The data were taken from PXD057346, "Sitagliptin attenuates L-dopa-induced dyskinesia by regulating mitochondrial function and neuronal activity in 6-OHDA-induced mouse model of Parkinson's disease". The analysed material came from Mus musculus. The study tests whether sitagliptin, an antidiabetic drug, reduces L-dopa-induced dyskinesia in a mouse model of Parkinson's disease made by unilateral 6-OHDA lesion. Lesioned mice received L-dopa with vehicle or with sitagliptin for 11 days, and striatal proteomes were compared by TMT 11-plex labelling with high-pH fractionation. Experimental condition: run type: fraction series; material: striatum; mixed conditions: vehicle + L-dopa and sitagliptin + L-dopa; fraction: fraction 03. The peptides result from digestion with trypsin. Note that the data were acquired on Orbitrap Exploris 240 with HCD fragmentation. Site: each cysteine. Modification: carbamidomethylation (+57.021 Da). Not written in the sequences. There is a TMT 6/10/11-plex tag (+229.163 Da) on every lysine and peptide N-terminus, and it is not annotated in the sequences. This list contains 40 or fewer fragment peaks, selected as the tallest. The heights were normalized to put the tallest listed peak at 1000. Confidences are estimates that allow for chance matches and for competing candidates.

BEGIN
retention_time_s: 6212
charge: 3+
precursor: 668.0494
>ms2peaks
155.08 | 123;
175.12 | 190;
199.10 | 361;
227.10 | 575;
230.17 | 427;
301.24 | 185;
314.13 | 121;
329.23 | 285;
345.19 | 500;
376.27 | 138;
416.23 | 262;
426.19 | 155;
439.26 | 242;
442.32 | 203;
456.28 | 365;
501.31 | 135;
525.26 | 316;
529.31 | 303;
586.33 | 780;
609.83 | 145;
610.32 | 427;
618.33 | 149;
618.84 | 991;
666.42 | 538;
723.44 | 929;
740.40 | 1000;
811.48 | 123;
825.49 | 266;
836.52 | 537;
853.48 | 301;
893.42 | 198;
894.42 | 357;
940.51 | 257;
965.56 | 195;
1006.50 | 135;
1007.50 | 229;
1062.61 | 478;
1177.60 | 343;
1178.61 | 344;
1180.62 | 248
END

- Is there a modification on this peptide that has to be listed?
  Yes, report deamidation on N1.

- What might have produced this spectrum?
  * N(+0.98)ALGPGLSPELGPLPALR (prob. 99%)

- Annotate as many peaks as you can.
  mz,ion
175.12,y1+
456.28,y4+
666.42,y6+
723.44,y7+
836.52,y8+
965.56,y9+
1062.61,y10+
345.19,b1+
416.23,b2+
529.31,b3+
586.33,b4+
740.40,b6+
853.48,b7+
940.51,b8+
439.26,y4-NH3+
501.31,a3+
825.49,a7+
155.08,internal GP
199.10,internal PE-CO
227.10,internal PE
314.13,internal SPE
230.17,tag ion

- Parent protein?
  Leucine-rich repeat-containing protein 47 (Lrrc47, Q505F5), residues 87 to 104.

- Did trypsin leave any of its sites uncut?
  No site was missed.

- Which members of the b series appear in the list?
  b1, b2, b3, b4, b6, b7 and b8.